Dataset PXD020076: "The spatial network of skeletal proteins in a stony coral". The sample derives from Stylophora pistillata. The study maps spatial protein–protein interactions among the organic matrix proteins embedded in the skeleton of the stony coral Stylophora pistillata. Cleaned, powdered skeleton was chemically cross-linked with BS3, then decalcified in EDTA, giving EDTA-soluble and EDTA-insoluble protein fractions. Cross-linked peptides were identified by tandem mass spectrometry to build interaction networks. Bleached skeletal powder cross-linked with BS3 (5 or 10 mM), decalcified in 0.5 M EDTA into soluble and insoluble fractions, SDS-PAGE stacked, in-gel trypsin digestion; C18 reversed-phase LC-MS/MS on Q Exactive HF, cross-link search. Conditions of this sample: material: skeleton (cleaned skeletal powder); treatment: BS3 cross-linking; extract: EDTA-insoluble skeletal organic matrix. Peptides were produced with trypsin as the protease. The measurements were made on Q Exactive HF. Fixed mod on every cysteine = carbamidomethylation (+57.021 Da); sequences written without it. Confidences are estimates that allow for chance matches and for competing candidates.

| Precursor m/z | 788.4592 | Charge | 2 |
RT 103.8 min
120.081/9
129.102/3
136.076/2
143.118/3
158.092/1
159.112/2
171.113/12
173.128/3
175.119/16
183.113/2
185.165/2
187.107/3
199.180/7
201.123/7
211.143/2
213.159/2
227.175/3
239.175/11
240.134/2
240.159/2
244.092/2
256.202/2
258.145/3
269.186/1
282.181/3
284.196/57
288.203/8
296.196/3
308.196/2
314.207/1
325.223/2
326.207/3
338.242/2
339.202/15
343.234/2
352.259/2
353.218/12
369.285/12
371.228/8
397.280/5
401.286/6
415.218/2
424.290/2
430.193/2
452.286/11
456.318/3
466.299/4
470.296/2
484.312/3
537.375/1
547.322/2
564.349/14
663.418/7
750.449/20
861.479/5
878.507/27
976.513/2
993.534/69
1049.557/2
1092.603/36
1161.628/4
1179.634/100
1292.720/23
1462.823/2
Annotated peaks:
175.12: y(1) +R
288.20: y(2) +L
401.29: y(3) +L
564.35: y(4) +Y
663.42: y(5) +V
750.45: y(6) +S
878.51: y(7) +Q
993.53: y(8) +D
1092.60: y(9) +V
1179.63: y(10) +S
1292.72: y(11) +L
1462.82: y(13) +GL
171.11: b(2) +LG
284.20: b(3) +L
397.28: b(4) +L
484.31: b(5) +S
158.09: y(1)-NH3
547.32: y(4)-NH3
861.48: y(7)-NH3
976.51: y(8)-NH3
1161.63: y(10)-H2O
466.30: b(5)-H2O
143.12: a(2)
256.20: a(3)
369.29: a(4)
456.32: a(5)
159.11: int(SV-CO)
173.13: int(LS-CO)
183.11: int(LS-H2O)
187.11: int(SV)
199.18: int(LL-CO)
201.12: int(LS)
227.18: int(LL)
244.09: int(DQ)
296.20: int(LLS-H2O)
314.21: int(LLS)
371.23: int(GLLS)
415.22: int(LSVD)
430.19: int(SVDQ)
136.08: immonium Y
Suggested sequence: LGLLSVDQSVYLLR
Probability correct: 0.99
Mods: none | Formula: C72H122N18O21 | Monoisotopic mass: 1574.9032 Da | Precursor error: +0.4 ppm | Share of listed intensity explained: 83% | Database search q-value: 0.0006 | Neutral mass: 1574.904 Da